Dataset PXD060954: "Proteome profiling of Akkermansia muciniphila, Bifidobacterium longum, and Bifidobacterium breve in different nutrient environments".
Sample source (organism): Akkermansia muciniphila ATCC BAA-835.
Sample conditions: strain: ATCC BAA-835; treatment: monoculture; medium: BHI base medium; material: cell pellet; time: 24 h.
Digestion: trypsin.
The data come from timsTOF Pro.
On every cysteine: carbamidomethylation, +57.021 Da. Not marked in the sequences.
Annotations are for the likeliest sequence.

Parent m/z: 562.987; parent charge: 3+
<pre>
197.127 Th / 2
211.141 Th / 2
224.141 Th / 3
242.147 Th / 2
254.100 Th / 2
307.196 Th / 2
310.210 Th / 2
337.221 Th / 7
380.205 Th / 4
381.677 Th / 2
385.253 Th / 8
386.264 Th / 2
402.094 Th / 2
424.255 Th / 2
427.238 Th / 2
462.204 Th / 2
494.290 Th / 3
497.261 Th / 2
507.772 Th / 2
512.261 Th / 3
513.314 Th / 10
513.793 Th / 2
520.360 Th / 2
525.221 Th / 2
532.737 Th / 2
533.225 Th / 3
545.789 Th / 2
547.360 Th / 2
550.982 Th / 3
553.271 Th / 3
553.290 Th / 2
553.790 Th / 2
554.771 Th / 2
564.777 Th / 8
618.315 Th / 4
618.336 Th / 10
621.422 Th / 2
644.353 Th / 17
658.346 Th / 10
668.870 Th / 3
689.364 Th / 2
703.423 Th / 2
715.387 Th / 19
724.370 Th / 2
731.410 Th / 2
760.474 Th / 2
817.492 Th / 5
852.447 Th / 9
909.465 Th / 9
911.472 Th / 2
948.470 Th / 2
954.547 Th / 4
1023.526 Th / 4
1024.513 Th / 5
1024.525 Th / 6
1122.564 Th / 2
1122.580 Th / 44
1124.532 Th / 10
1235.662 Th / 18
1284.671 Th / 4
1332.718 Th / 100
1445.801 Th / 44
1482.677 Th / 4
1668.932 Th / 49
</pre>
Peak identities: 1332.718 = y12; 1445.801 = y13; 1122.580 = y10; 715.387 = y6; 1235.662 = y11; 644.353 = y5; 618.336 = y11²⁺; 658.346 = y12-NH3²⁺; 513.314 = y4; 909.465 = y8; 852.447 = y7; 385.253 = y3; 337.221 = b3-H2O; 817.492 = b8-H2O; 1284.671 = b12-H2O; 954.547 = b9-H2O; 512.261 = y9²⁺; 224.141 = b2-H2O; 513.793 = b10-NH3²⁺; 310.210 = int(PIV); 211.141 = int(LP); 424.255 = int(PIVN); 242.147 = b2; 547.360 = b5-H2O; 760.474 = b7-H2O
Possible identities:
1) QILPIVNGHAMQPLR: 99%
Modified residues: none
Theoretical neutral mass: 1685.9399 Da
Backbone bonds with an ion: 11 of 14
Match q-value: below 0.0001
Source protein: Uncharacterized protein (Amuc_0464, B2UNJ0)
Residues: 113-127
Protein's organism: Akkermansia muciniphila
Order taken from the database: Q1-I2, P13-R15